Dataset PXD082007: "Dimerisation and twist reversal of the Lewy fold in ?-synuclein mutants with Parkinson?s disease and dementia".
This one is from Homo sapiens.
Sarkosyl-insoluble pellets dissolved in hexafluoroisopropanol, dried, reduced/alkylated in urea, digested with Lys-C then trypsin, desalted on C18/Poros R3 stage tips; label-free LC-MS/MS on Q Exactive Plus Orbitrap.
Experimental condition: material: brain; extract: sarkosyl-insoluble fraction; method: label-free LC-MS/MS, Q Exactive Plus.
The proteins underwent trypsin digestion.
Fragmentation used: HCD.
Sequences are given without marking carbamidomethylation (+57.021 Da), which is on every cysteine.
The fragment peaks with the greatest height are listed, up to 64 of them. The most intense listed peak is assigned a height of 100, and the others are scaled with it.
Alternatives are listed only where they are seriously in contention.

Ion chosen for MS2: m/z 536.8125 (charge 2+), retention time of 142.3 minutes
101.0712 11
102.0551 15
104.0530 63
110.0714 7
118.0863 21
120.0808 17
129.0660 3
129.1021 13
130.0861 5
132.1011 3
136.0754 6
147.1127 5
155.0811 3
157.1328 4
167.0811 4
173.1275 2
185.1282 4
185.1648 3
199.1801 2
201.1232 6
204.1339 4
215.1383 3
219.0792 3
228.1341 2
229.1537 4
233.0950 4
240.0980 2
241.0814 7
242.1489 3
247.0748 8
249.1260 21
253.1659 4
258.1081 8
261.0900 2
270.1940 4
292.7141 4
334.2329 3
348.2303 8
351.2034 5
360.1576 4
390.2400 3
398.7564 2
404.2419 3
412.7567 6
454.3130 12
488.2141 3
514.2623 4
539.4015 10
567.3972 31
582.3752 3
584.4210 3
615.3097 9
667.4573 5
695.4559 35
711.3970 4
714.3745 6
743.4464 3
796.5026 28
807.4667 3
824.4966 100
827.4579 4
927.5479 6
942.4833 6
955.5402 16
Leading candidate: LRLAIQEMV
Certainty: very strong
Next best: n/a
Modifications: none
Elemental formula: C47H85N13O13S
Intensity explained: 72%
Bonds covered: 6 of 8
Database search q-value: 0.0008
Observed mass: 1071.610 Da
Residues whose order the peaks leave open: L1-R2, L3-A4
Peak identities: 101.0712 = immonium Q, 102.0551 = immonium E, 104.0530 = immonium M, 118.0863 = y1, 157.1328 = LA-CO internal, 185.1282 = LA internal, 233.0950 = EM-CO internal, 240.0980 = QE-H2O internal, 242.1489 = IQ internal, 249.1260 = y2, 253.1659 = b2-NH3, 258.1081 = QE internal, 261.0900 = EM internal, 270.1940 = b2, 348.2303 = b6^2, 360.1576 = y3-H2O, 404.2419 = b7-NH3^2, 412.7567 = b7^2, 454.3130 = b4, 488.2141 = y4-H2O, 539.4015 = a5, 567.3972 = b5, 667.4573 = a6, 695.4559 = b6, 796.5026 = a7, 807.4667 = b7-NH3, 824.4966 = b7, 927.5479 = a8, 955.5402 = b8